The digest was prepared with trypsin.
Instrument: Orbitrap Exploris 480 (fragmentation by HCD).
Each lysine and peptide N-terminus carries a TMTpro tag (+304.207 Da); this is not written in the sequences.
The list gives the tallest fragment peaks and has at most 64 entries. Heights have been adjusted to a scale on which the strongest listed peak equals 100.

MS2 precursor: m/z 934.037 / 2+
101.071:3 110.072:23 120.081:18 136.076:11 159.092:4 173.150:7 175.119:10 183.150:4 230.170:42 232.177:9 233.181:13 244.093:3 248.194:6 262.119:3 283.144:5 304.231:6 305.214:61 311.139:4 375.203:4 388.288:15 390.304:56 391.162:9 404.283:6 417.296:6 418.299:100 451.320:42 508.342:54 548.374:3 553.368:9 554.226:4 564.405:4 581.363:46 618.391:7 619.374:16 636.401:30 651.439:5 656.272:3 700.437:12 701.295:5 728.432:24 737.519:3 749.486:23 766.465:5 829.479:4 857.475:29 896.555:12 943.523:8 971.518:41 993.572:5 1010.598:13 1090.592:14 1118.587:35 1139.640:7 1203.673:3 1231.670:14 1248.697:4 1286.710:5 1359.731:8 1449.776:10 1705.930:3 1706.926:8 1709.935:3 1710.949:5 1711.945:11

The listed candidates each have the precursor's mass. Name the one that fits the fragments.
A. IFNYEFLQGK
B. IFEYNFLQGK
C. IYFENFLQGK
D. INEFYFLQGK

(C)

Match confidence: very strong
Peak labels: 101.071 [immonium Q]; 120.081 [immonium F]; 136.076 [immonium Y]; 244.093 [int EN]; 262.119 [int NF]; 283.144 [int YF-CO]; 305.214 [tag ion]; 311.139 [int YF]; 375.203 [int NFL]; 390.304 [a1]; 391.162 [int FEN]; 418.299 [b1]; 451.320 [y1]; 508.342 [y2]; 553.368 [a2]; 554.226 [int YFEN]; 581.363 [b2]; 618.391 [y3-H2O]; 619.374 [y3-NH3]; 636.401 [y3]; 700.437 [a3]; 728.432 [b3]; 749.486 [y4]; 829.479 [a4]; 857.475 [b4]; 896.555 [y5]; 943.523 [a5]; 971.518 [b5]; 993.572 [y6-NH3]; 1010.598 [y6]; 1090.592 [a6]; 1118.587 [b6]; 1139.640 [y7]; 1203.673 [a7]; 1231.670 [b7]; 1286.710 [y8]; 1359.731 [b8]; 1449.776 [y9]